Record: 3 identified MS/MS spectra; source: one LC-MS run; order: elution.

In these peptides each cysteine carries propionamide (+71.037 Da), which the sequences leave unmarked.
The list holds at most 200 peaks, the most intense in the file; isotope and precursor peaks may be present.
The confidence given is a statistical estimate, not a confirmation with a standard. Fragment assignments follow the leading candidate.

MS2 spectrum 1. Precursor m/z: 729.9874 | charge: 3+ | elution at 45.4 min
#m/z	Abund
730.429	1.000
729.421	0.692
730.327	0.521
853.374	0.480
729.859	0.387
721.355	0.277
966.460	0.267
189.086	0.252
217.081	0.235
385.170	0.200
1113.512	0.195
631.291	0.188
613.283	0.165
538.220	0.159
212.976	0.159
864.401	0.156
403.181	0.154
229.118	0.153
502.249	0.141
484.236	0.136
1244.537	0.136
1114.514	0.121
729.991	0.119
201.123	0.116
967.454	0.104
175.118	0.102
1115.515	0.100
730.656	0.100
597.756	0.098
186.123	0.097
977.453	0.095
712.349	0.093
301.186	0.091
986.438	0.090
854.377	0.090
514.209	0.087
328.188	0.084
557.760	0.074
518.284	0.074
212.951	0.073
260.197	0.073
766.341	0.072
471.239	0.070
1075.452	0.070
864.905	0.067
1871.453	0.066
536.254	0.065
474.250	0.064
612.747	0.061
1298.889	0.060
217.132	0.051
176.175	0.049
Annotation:
175.118 → y1
536.254 → y4
766.341 → y6
853.374 → y7
966.460 → y8
1113.512 → y9
864.401 → y14++
986.438 → y16++
217.081 → b2
1075.452 → b9
538.220 → b9++
977.453 → y16-H2O++
189.086 → a2
729.991 → precursor+++
186.123 → internal GK
201.123 → internal IS
854.377 → y7 isotope
864.905 → y14++ isotope
1114.514 → y9 isotope
1115.515 → y9 2nd isotope
Proposed sequence: SEEDGKEYHFISTEEMTR (confidence 0.90)
Precursor mass error: -1.0 ppm | Cleavages seen: 8 of 17 | Precursor neutral mass: 2186.940 Da | Residues the ladder does not order: S1-E2, E3-D4, G5-H9, T13-E14, E15-T17

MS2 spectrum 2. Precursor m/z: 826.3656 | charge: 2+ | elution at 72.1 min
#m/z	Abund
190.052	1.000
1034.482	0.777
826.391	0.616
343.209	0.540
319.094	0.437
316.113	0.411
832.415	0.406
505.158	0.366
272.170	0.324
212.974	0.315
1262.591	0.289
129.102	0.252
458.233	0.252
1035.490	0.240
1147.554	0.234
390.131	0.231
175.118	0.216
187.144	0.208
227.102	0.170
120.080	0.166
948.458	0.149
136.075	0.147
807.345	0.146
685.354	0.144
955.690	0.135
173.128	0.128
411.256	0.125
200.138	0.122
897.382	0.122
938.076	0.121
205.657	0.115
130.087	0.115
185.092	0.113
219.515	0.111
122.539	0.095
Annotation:
175.118 → y1
272.170 → y2
343.209 → y3
458.233 → y4
685.354 → y6
1034.482 → y9
1262.591 → y11
190.052 → b1
319.094 → b2
390.131 → b3
505.158 → b4
316.113 → internal EAD
120.080 → immonium F
1035.490 → y9 isotope
Proposed sequence: [+42.0106]-M[+15.9949]EADLSDFNIDAPR (confidence 0.99)
Precursor mass error: -1.8 ppm | Cleavages seen: 10 of 13 | Precursor neutral mass: 1650.717 Da | Residues the ladder does not order: S6-F8, N9-I10

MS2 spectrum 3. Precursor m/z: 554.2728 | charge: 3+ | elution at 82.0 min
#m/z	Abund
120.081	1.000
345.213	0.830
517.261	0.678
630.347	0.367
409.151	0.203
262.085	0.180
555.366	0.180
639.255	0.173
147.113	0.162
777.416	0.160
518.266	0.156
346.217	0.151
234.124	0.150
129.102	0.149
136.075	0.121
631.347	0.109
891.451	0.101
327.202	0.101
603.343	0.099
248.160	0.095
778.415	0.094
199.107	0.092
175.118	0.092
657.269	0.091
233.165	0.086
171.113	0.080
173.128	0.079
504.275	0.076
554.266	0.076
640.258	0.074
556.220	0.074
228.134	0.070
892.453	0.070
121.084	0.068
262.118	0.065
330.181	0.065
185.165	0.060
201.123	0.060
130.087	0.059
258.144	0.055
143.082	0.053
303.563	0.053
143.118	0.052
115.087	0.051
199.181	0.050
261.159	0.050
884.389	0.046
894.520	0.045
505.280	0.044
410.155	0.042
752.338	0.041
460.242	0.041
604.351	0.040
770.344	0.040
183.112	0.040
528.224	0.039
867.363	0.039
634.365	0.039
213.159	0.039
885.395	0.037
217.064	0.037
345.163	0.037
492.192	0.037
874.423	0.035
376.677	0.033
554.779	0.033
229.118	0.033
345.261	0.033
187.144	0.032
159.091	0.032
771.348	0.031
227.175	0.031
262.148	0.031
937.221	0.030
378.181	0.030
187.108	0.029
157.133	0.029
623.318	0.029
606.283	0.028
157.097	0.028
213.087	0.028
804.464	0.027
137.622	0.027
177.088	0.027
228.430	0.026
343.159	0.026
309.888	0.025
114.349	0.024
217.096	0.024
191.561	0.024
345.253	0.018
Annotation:
147.113 → y1
248.160 → y2
345.213 → y3
460.242 → y4
517.261 → y5
630.347 → y6
777.416 → y7
891.451 → y8
262.085 → b2
409.151 → b3
556.220 → b4
657.269 → b5
770.344 → b6
884.389 → b7
129.102 → y1-H2O
130.087 → y1-NH3
327.202 → y3-H2O
874.423 → y8-NH3
639.255 → b5-H2O
752.338 → b6-H2O
867.363 → b7-NH3
528.224 → a4
143.118 → internal LG-CO
171.113 → internal LG
199.107 → internal PT
213.087 → internal DP
228.134 → internal LN
233.165 → internal FL-CO
234.124 → internal NF-CO
261.159 → internal FL
262.118 → internal NF
120.081 → immonium F
121.084 → immonium F isotope
346.217 → y3 isotope
410.155 → b3 isotope
518.266 → y5 isotope
631.347 → y6 isotope
640.258 → b5-H2O isotope
771.348 → b6 isotope
778.415 → y7 isotope
885.395 → b7 isotope
892.453 → y8 isotope
Proposed sequence: M[+15.9949]NFFTLNFLGDPTK (confidence 0.99)
Precursor mass error: -0.1 ppm | Cleavages seen: 12 of 13 | Precursor neutral mass: 1659.797 Da | Residues the ladder does not order: M1-N2

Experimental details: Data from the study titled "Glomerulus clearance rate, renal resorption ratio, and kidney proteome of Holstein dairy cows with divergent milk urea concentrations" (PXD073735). Organism(s): Bos taurus. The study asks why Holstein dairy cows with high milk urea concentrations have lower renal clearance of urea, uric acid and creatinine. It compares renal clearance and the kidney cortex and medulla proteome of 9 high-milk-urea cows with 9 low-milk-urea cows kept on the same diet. Conditions of this sample: strain: German Holstein; material: kidney cortex and medulla; medium: total mixed ration, 15% crude protein. Digestion protease: trypsin. Note that the instrument was Q Exactive HF.